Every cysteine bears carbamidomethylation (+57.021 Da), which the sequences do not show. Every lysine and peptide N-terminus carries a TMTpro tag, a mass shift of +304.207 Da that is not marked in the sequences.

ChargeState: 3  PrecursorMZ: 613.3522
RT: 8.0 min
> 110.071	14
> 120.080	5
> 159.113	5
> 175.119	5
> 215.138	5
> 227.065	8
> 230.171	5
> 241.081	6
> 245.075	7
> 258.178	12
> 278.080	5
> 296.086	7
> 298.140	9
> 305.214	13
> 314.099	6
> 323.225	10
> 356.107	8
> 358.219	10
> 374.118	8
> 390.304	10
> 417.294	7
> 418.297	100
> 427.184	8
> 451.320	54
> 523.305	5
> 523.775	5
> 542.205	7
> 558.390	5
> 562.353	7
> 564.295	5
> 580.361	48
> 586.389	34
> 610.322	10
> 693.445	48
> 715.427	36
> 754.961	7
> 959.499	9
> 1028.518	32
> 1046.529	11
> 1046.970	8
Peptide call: LPAEEDSVLEK
Confidence: confident
Theoretical neutral mass: 1837.0330 Da | Precursor error: +1.0 ppm | Species: Homo sapiens | Precursor neutral mass: 1837.035 Da | Residues whose order the peaks leave open: P2-A3, E5-D6
Annotated peaks:
* 451.32 = y1
* 580.36 = y2
* 693.45 = y3
* 418.30 = b1
* 586.39 = b3
* 715.43 = b4
* 959.50 = b6
* 1046.53 = b7
* 562.35 = y2-H2O
* 1028.52 = b7-H2O
* 390.30 = a1
* 558.39 = a3
* 227.07 = int ED-H2O
* 245.08 = int ED
* 298.14 = int PAE
* 356.11 = int EED-H2O
* 374.12 = int EED
* 427.18 = int PAEE
* 542.21 = int PAEED
* 305.21 = intact tag

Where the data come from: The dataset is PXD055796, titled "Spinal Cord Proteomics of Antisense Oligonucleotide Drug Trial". Origin (species): Homo sapiens. Sample details: run type: fraction series; material: spinal cord tissue; extract: high-pH reversed-phase peptide fraction; fraction: 57. The digest was prepared with trypsin. Tandem mass spectra were obtained on Orbitrap Astral by means of HCD fragmentation.